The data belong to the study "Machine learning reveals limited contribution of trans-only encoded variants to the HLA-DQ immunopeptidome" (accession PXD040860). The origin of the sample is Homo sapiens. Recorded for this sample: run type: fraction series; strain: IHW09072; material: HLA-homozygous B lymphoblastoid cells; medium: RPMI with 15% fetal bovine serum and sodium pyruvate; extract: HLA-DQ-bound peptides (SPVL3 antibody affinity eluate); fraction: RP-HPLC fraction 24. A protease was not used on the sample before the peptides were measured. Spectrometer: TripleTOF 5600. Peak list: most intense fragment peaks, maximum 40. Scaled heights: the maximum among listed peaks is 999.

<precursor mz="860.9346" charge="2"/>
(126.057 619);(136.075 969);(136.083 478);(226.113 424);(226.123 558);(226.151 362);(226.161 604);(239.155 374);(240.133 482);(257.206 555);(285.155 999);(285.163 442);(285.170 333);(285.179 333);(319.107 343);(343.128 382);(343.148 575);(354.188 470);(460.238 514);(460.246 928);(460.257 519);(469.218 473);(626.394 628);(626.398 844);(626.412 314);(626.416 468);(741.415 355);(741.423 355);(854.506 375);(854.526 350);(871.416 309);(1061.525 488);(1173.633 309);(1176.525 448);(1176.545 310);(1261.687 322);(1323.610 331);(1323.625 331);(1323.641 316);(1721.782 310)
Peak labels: y4 (460.238); y9 (1061.525); y10 +D (1176.545); y11 +F (1323.625); b3 +GNL (285.155); b8 (871.416); imm Y (136.075)
Sequence: GNLIFDPNNYLPKES
ID confidence: good
Chemical formula: C78H117N19O25
Theoretical neutral mass: 1719.8468 Da
Mass error: +4.6 ppm
Intensity explained: 21%
Bonds covered: 6 of 14
Source protein: Apolipoprotein B-100 (APOB, P04114)
Taxon: Homo sapiens
Precursor neutral mass: 1719.855 Da
Stretches of unproven order: G1-L3, P7-N8, N9-L11, P12-S15